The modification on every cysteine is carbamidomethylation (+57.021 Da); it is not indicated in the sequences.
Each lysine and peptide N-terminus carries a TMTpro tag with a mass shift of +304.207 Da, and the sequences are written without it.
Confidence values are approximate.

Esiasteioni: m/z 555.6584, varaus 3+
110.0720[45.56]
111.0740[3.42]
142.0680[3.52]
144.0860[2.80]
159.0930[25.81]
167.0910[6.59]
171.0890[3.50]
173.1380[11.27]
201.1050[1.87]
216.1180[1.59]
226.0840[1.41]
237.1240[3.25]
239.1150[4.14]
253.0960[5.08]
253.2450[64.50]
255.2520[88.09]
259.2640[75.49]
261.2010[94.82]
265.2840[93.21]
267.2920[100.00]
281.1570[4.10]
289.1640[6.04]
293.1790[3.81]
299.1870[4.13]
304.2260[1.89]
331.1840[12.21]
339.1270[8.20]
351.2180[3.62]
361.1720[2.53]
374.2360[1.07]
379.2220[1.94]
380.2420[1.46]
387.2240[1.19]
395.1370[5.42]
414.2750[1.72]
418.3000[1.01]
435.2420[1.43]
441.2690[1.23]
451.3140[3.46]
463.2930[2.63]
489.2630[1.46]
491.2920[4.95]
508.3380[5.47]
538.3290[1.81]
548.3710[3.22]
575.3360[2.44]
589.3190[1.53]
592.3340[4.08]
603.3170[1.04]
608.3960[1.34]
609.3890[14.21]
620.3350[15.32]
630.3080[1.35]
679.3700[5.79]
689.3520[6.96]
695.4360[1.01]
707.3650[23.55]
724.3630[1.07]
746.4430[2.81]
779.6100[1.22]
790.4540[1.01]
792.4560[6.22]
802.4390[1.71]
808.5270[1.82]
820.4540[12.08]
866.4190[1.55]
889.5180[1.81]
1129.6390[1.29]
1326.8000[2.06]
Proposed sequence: WESLVHTGK (confidence 99%)
Modified residues: only the fixed ones
Molecular formula: C64[13C]14H123N15[15N]4O20
Calculated monoisotopic mass: 1663.9543 Da
Share of listed intensity explained: 22%
Bond coverage: 8 of 8
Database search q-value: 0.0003
Organism: Cricetulus griseus
Fragment matches: 110.0720: imm H, 111.0740: imm H M+1, 159.0930: imm W, 451.3140: y1, 463.2930: a1, 491.2920: b1, 508.3380: y2, 592.3340: a2, 609.3890: y3, 620.3350: b2, 679.3700: a3, 689.3520: b3-H2O, 707.3650: b3, 746.4430: y4, 792.4560: a4, 802.4390: b4-H2O, 820.4540: b4

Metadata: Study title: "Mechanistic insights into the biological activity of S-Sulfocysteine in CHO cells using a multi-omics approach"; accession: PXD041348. The sample originates from Cricetulus griseus. Experimental condition: run type: fraction series; strain: CHO-K1 GS; material: cells; extract: tryptic peptides, high pH reversed-phase fraction; fraction: fraction 4. Proteins were digested with trypsin. The mass spectrometer was timsTOF Pro.